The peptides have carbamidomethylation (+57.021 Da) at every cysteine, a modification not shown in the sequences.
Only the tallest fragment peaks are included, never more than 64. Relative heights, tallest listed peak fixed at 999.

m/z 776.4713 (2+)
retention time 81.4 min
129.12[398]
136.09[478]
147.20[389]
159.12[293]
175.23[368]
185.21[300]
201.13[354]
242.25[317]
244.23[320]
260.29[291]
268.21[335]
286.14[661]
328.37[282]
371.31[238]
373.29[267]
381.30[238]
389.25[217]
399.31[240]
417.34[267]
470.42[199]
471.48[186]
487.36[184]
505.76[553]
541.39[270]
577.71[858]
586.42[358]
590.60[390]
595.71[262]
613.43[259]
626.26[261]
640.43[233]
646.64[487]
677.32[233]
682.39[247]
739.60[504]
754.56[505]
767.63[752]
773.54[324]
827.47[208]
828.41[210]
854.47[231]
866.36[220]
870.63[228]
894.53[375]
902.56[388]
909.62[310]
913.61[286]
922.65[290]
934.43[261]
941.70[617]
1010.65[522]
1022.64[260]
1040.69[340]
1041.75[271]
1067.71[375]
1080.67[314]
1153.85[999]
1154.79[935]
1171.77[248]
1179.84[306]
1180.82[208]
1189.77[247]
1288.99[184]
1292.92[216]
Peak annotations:
| m/z | ion |
|---|---|
| 147.20 | y1 |
| 260.29 | y2 |
| 373.29 | y3 |
| 941.70 | y8 |
| 1153.85 | y10 |
| 577.71 | y10(2+) |
| 185.21 | b2 |
| 286.14 | b3 |
| 399.31 | b4 |
| 739.60 | b7 |
| 854.47 | b8 |
| 1080.67 | b10 |
| 1179.84 | b11 |
| 590.60 | b11(2+) |
| 1292.92 | b12 |
| 129.12 | y1-H2O |
| 242.25 | y2-H2O |
| 268.21 | b3-H2O |
| 381.30 | b4-H2O |
| 371.31 | a4 |
| 767.63 | prec-H2O(2+) |
| 1180.82 | b11 iso1 |
Hits:
1. (+26.02)-TGTIPDKDILVLIK, 0.50
2. something else, 0.50
Observed mass: 1550.928 Da

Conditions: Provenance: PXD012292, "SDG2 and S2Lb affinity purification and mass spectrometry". The sample was sourced from Arabidopsis thaliana. The peptides come from proteins digested with trypsin. The spectra were recorded on Orbitrap Fusion. MS2 resolution: low (0.5 m/z tolerance).